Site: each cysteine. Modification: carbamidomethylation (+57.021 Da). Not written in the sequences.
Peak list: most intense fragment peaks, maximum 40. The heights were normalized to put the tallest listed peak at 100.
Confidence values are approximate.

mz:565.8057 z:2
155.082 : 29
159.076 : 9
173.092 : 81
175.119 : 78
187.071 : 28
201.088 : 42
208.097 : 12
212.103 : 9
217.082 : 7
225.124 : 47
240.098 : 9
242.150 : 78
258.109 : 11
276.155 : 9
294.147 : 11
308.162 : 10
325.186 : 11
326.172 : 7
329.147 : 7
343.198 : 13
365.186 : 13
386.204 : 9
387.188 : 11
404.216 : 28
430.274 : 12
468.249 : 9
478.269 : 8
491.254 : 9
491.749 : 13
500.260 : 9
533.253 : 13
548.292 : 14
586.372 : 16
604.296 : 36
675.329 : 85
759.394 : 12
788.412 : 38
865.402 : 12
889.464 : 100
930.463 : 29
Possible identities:
  LQTLAAEQEK - 0.99
Modifications: none | Precursor error: -0.9 ppm | Intensity explained: 65% | From protein: Chromosome segregation ATPase (PA4360, Q9HW41) | Position in protein: 58-67 | Protein's organism: Pseudomonas aeruginosa | Precursor neutral mass: 1129.597 Da
Peak identities: 173.092 (int(AE-CO)) | 201.088 (int(AE)) | 225.124 (b2-NH3) | 240.098 (int(EQ-H2O)) | 242.150 (b2) | 258.109 (int(EQ)) | 276.155 (y2) | 325.186 (b3-H2O) | 326.172 (b3-NH3) | 329.147 (int(AEQ)) | 343.198 (b3) | 386.204 (y3-H2O) | 387.188 (y3-NH3) | 404.216 (y3) | 500.260 (y9-H2O++) | 533.253 (y4) | 604.296 (y5) | 675.329 (y6) | 788.412 (y7) | 889.464 (y8)

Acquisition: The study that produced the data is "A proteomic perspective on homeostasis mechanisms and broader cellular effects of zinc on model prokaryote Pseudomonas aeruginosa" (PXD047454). The biological source of the sample is Pseudomonas aeruginosa PAO1. Sample conditions: material: cells; medium: M9 minimal medium; time: 16 h (mid-log phase). The enzyme used for digestion was trypsin. Instrument for these spectra: Q Exactive.